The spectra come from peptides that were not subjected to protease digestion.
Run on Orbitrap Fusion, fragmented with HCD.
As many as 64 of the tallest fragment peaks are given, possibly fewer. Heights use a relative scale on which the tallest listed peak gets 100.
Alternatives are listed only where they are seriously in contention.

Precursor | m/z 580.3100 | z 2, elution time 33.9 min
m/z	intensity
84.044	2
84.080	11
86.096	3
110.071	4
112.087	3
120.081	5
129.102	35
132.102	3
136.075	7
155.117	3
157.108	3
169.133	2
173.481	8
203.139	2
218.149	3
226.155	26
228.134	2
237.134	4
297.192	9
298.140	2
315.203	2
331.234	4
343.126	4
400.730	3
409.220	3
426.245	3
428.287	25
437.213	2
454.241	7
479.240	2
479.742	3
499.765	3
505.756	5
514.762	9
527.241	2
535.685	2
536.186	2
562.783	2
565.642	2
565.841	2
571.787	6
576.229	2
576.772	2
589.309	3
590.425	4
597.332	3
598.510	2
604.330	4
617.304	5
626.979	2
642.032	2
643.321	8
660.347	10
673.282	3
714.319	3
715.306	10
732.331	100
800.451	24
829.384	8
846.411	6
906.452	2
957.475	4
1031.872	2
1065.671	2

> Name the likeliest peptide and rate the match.
1. RPAEYDPKAL (99%)

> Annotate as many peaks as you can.
732.331,b6
226.155,int PK
428.287,y4
84.080,imm K-NH3
715.306,b6-NH3
514.762,b9(2+)
297.192,int PKA
829.384,b7
454.241,b4
136.075,imm Y
617.304,b5
505.756,b9-H2O(2+)
331.234,y3
957.475,b8
237.134,b2-NH3
86.096,imm L/I
132.102,y1
714.319,b6-H2O
589.309,a5
673.282,int PAEYDP
479.742,b8(2+)+i
112.087,imm R-NH3
426.245,a4
203.139,y2
298.140,int PAE
479.240,b8(2+)
576.229,int PAEYD
84.044,imm E-H2O
906.452,y8
437.213,b4-NH3

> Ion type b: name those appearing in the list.
b4, b5, b6, b7, b8 and b9.

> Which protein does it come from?
General transcription factor II-I repeat domain-containing protein 1 (GTF2IRD1, Q9UHL9), residues 177 to 186.